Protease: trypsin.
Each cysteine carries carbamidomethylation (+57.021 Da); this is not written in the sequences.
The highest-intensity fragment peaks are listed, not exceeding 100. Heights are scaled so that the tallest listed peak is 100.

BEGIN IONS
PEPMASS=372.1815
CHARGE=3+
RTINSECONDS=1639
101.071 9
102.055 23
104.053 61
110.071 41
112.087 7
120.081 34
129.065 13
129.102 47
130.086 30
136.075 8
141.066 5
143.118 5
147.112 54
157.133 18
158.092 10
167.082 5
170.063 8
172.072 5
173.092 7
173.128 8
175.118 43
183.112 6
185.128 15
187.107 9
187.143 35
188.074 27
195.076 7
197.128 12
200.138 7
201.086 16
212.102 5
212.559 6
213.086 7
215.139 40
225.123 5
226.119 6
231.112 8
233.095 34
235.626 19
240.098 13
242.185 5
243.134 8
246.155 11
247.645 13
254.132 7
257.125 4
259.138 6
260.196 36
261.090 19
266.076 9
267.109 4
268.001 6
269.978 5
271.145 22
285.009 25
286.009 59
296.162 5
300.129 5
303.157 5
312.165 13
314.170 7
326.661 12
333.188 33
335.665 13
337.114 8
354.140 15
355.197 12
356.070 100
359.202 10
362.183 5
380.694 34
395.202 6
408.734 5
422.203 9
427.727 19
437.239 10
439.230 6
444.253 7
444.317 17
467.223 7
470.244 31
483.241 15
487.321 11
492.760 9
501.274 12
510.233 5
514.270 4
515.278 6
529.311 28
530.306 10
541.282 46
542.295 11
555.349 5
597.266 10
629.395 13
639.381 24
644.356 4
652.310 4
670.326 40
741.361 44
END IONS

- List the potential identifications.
  MELAEAHSAR, very high, 99%

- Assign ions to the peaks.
  y1 175.118, y2 246.155, y3 333.188, y4 470.244, y4++ 235.626, y5 541.282, y5++ 271.145, y6 670.326, y6++ 335.665, y7 741.361, y8++ 427.727, b2 261.090, y1-NH3 158.092, y6-H2O 652.310, y6-H2O++ 326.661, y7-H2O++ 362.183, y9-H2O++ 483.241, a2 233.095, int(ELA-H2O) 296.162, int(ELA) 314.170, E immonium 102.055, M immonium 104.053, H immonium 110.071, R-NH3 immonium 112.087, y5 iso1 542.295

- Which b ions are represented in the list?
  b2.

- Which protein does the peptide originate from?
  Bridge-like lipid transfer protein family member 3B (Bltp3b, A2RSJ4, Mus musculus), residues 1436 to 1445; the same sequence is also encoded elsewhere (other genes: 1).

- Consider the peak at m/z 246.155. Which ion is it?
  The signal at m/z 246.155 is annotated y2: the last 2 residues (AR), charge 1+.

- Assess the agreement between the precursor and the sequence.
  Theoretical m/z 372.1818; mass error -0.9 ppm.